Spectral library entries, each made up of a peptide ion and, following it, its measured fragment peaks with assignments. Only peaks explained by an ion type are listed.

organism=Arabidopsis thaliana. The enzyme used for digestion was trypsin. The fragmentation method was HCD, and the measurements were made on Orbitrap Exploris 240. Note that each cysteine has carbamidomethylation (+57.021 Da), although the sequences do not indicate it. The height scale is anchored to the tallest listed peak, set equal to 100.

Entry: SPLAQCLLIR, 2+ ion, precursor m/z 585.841
873.5010|100 <y(7)>;
157.0976|59 <a(2)>;
802.4641|54 <y(6)>;
986.5845|47 <y(8)>;
185.0925|47 <b(2)>;
175.1195|39 <y(1)>;
674.4043|33 <y(5)>;
298.1770|27 <b(3)>;
183.1497|23 <int(PL-CO)>;
542.3212|16 <y(9)²⁺>;
280.1667|14 <b(3)-H2O>;
369.2171|11 <b(4)>;
341.2191|10 <a(4)>;
288.2038|10 <y(2)>;
211.1445|9 <int(PL)>;
514.3719|7 <y(4)>;
401.2880|7 <y(3)>;
785.4435|7 <y(6)-NH3>;
157.1331|6 <int(LA-CO)>;
282.1824|6 <int(PLA)>;
185.1288|6 <int(LA)>;
158.0920|6 <y(1)-NH3>;
856.4773|5 <y(7)-NH3>;
479.2637|4 <b(5)-H2O>;
199.1816|3 <int(LL-CO)>;
227.1774|3 <int(LL)>;
271.1783|3 <y(2)-NH3>;
351.2071|3 <b(4)-H2O>;
313.1901|3 <int(LAQ)>
Confidence in the match: 99%

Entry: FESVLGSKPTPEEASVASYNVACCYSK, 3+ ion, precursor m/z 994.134
1322.5540|100 <y(11)>;
1251.5134|88 <y(10)>;
788.3077|85 <y(6)>;
120.0811|77 <Imm-F>;
1001.4167|72 <y(8)>;
277.1192|71 <b(2)>;
129.1026|55 <y(1)-H2O>;
717.2676|48 <y(5)>;
1164.4883|47 <y(9)>;
445.2084|45 <b(4)-H2O>;
136.0761|43 <Imm-Y>;
249.1242|40 <a(2)>;
346.1394|39 <b(3)-H2O>;
234.1458|37 <y(2)>;
771.3804|36 <b(15)-H2O²⁺>;
364.1527|36 <b(3)>;
147.1133|32 <y(1)>;
887.3821|28 <y(7)>;
557.2375|25 <y(4)>;
1046.5569|24 <b(10)>;
159.1132|20 <int(SV-CO)>;
1421.6199|18 <y(12)>;
356.1472|17 <int(PEE)>;
187.1080|17 <int(SV)>;
463.2195|16 <b(4)>;
821.4033|16 <b(16)-NH3²⁺>;
397.2087|16 <y(3)>;
216.1361|15 <y(2)-H2O>;
702.3458|15 <b(7)-H2O>;
701.3526|15 <b(13)²⁺>;
1541.7667|14 <b(15)-H2O>;
576.3032|14 <b(5)>;
130.0865|13 <y(1)-NH3>;
1272.6359|13 <b(12)>;
720.3607|13 <b(7)>;
199.1083|13 <y(3)²⁺>;
435.2252|11 <a(4)>;
1508.6493|11 <y(13)>;
201.0875|11 <int(EA)>;
1203.0626|11 <y(22)²⁺>;
615.3082|10 <b(6)-H2O>;
1472.7158|10 <b(14)>;
227.1030|10 <int(PE)>;
464.2167|10 <int(SYNV)>;
427.1828|10 <int(PEEA)>
Confidence in the match: 99%

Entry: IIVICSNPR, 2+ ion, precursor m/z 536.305
845.4333|100 <y(7)>;
199.1812|89 <a(2)>;
746.3637|57 <y(6)>;
227.1762|56 <b(2)>;
633.2795|51 <y(5)>;
185.1654|23 <int(IV-CO)>;
175.1196|18 <y(1)>;
326.2450|13 <b(3)>;
958.5106|12 <y(8)>;
213.1601|10 <int(IV)>;
473.2491|10 <y(4)>;
828.4091|9 <y(7)-NH3>;
272.1712|6 <y(2)>;
255.1467|5 <y(2)-NH3>;
373.6850|5 <y(6)²⁺>;
827.4160|4 <y(7)-H2O>;
158.0925|4 <y(1)-NH3>;
133.0431|3 <Imm-C(cam)>;
317.1421|3 <y(5)²⁺>;
112.0871|3 <Imm-R-NH3>
Confidence in the match: 99%

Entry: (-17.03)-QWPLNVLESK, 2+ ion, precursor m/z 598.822
689.3869|100 <y(6)>;
129.1028|89 <y(1)-H2O>;
450.2651|66 <y(8)²⁺>;
234.1458|66 <y(2)>;
147.1135|65 <y(1)>;
325.1874|52 <int(PLN)>;
159.0920|51 <Imm-W>;
270.1233|46 <a(2)>;
130.0865|39 <y(1)-NH3>;
476.2770|34 <y(4)>;
802.4655|31 <y(7)>;
424.2538|28 <int(PLNV)>;
721.3711|26 <b(6)>;
899.5198|24 <y(8)>;
216.1377|24 <y(2)-H2O>
Confidence in the match: 99%